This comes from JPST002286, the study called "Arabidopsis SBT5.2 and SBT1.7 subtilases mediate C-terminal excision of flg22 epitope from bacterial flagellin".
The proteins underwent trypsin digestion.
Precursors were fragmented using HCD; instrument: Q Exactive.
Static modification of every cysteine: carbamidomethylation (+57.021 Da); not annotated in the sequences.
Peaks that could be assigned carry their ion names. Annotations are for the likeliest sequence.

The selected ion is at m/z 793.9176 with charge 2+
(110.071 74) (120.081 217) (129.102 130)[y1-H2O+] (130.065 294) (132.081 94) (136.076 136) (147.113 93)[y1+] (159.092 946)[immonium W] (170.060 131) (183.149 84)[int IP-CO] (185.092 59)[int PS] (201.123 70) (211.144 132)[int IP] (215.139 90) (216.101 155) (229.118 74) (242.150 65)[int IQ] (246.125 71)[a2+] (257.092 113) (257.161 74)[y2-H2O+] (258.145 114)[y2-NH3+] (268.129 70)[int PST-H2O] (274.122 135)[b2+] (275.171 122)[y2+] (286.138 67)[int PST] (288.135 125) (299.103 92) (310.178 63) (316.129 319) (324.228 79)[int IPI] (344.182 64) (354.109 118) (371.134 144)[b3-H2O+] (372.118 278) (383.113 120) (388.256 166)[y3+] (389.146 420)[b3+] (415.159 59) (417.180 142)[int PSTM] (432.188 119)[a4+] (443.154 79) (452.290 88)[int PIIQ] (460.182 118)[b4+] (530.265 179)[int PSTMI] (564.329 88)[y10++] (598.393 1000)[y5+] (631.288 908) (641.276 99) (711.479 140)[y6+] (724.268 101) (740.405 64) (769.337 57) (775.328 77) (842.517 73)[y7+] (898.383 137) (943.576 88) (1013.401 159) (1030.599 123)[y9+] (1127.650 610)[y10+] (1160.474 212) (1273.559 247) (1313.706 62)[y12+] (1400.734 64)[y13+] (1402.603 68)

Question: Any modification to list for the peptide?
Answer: None to report.

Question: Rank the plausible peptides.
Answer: WSDAPSTMIPIIQK
Estimated probability: 99%
Close rivals: n/a

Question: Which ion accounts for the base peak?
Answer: Identity of m/z 598.393: y5+ - the last 5 residues (PIIQK), charge 1+.

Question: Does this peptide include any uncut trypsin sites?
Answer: None.

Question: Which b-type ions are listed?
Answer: b2, b3 and b4.